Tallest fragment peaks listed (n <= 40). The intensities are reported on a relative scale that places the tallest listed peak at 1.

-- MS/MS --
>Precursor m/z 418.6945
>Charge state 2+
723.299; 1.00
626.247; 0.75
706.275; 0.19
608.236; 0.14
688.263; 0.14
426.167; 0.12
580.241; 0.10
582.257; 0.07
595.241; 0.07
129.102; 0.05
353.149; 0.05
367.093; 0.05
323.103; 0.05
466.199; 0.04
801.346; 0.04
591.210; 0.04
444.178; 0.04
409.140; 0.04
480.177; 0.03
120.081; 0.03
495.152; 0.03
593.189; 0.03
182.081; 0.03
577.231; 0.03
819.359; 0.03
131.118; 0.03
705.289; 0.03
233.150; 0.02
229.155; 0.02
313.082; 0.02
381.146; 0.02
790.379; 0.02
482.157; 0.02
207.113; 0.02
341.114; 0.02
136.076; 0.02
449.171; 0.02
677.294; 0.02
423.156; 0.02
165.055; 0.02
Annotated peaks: 466.199 y4 | 595.241 y5 | 723.299 y6 | 705.289 b6 | 577.231 y5-18 | 706.275 y6-17 | 688.263 b6-17 | 677.294 a6
Top candidate: IQEC(+57.02)SSL
ID confidence: fairly confident
Also possible: n/a
PTMs: carbamidomethylation on C4 | Molecular formula: C33H57N9O14S | Calculated mass: 835.3746 Da | Precursor mass error: -0.1 ppm | Intensity explained: 43% | Bond coverage: 4 of 6 | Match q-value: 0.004 | Source protein: Serine/threonine-protein phosphatase 2B catalytic subunit (tax-6, Q0G819) | Position in protein: 90-96 | Organism: Caenorhabditis elegans | Precursor neutral mass: 835.374 Da | Residues whose order the peaks leave open: C4-S6

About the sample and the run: The sample was prepared from Caenorhabditis elegans. The sample: strain: syp-4::ha(ie29); gfp::cosa-1(meIs8); genotype: HA-tagged SYP-4, GFP-tagged COSA-1; material: meiotic nuclei from germline; time: young adult (48 hours after L1); medium: peptone-enriched nematode growth medium with E. coli OP50; treatment: bait: anti-HA antibody (SYP-4::HA); extract: anti-HA immunoprecipitation, in-gel digestion. The peptides come from proteins digested with chymotrypsin.